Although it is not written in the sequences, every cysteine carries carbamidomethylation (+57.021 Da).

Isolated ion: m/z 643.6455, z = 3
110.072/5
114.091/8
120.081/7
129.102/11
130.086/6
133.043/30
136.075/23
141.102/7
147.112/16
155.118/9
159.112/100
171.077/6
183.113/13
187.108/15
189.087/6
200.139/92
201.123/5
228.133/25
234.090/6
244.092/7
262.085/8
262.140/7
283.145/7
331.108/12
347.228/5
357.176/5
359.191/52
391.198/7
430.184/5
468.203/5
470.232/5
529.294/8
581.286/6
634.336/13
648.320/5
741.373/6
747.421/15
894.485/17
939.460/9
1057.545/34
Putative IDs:
#1 SVCTSVNEIICHGIPDK - 99%
Molecular formula: C80H133N23O28S2 | Matched intensity: 45% | Cleavages seen: 8 of 16 | Observed mass: 1927.915 Da | Residues the ladder does not order: S1-V2, C3-T4, S5-V6, N7-I9, I10-H12, G13-I14
Explained peaks: H immonium (110.072), y1-H2O (129.102), y1-NH3 (130.086), C(cam) immonium (133.043), y1 (147.112), a2 (159.112), b2 (187.108), y2 (262.140), int NEI (357.176), y3 (359.191), int ICHG (468.203), y8++ (470.232), y5 (529.294), y11++ (648.320), y13++ (741.373), y8 (939.460)

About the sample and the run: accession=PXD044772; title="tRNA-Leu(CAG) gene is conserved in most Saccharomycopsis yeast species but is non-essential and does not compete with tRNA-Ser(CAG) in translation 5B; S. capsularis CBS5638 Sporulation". The sample was obtained from Saccharomycopsis capsularis. Conditions of this sample: strain: CBS5638; material: cells; treatment: sporulation; time: 24 days; medium: YM agar. Cleaved with trypsin. The peptides were measured on Q Exactive. Note that fragments of known charge are reported as if singly charged.